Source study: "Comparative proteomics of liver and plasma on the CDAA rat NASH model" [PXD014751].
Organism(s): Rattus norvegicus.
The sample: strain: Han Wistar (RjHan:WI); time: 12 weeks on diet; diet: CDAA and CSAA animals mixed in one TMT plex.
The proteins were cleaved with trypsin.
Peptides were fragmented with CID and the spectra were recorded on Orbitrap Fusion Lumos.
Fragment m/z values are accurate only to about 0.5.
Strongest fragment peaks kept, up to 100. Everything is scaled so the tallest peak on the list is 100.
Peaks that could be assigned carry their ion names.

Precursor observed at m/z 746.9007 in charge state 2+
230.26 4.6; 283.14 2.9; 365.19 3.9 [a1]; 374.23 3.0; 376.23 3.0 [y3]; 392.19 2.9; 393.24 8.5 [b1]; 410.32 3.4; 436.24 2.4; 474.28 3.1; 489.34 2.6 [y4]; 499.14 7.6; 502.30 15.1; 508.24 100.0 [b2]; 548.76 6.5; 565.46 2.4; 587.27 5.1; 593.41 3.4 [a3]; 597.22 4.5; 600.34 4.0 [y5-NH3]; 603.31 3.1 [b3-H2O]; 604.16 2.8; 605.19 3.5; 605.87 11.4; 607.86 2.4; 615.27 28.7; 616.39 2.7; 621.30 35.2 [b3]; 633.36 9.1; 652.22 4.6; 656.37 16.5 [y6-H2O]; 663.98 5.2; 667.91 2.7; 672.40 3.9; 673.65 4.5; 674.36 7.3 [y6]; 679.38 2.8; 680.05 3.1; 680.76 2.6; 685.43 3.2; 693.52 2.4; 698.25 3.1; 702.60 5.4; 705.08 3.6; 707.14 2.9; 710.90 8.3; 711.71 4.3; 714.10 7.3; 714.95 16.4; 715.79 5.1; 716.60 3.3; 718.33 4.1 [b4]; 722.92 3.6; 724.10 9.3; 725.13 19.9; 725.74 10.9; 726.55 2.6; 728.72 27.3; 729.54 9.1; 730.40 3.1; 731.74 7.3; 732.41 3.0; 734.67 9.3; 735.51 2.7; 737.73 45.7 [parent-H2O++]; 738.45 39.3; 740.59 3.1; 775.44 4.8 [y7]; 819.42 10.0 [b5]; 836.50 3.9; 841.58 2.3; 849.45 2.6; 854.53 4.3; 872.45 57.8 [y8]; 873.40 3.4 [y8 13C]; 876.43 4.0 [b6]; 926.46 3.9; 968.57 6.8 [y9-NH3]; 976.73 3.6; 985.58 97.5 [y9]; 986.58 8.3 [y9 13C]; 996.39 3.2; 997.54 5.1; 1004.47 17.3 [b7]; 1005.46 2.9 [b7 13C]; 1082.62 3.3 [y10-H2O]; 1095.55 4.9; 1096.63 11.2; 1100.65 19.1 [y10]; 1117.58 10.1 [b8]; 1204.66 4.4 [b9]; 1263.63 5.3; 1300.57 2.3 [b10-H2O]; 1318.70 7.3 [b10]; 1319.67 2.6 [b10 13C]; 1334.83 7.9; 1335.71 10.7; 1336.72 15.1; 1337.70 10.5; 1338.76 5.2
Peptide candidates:
1. [TMT6plex]-YDLPTGQISNR (near certain, 99%)
Mods: a TMT 6/10/11-plex tag on the N-terminus | Elemental formula: C62[13C]4H106N17[15N]O21 | Error: -1.1 ppm | Bond coverage: 10 of 10 | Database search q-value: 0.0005 | Precursor neutral mass: 1491.787 Da | Cleavage: one end was not made by the enzyme | Order taken from the database: none